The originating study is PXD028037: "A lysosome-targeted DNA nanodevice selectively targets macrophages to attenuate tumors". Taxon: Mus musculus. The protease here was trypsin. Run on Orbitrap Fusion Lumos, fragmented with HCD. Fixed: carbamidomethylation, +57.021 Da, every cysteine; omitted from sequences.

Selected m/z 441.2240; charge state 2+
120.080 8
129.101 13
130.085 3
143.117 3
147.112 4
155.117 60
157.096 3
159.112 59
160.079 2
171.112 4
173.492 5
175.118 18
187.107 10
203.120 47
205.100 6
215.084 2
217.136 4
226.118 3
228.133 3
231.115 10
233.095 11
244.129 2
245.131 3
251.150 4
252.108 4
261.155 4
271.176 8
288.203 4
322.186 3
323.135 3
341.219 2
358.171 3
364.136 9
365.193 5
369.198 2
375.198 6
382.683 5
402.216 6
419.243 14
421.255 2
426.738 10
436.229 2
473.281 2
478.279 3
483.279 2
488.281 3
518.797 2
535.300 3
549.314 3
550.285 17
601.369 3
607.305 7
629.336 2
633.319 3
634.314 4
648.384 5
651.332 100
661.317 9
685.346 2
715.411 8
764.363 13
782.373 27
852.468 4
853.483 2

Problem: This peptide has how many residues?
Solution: 7 residues long.

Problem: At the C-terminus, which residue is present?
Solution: R, that is, arginine.

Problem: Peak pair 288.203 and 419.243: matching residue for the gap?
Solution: They sit 131.040 apart, and that matches methionine (M) (residue mass 131.040).

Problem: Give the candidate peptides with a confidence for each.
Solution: VMTMMIR
Assignment confidence: firm

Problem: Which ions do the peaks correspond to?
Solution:
mz,ion
651.332,y5
203.120,a2
782.373,y6
175.118,y1
550.285,y4
419.243,y3
764.363,y6-H2O
233.095,int. MT
231.115,b2
364.136,int. MTM
271.176,y2-NH3
402.216,y3-NH3
205.100,int. MT-CO
382.683,y6-H2O++
288.203,y2
217.136,int. MI-CO
245.131,int. MI
633.319,y5-H2O
215.084,int. MT-H2O

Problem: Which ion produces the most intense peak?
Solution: That's y5 at m/z 651.332, in other words the last 5 residues (TMMIR), charge 1+.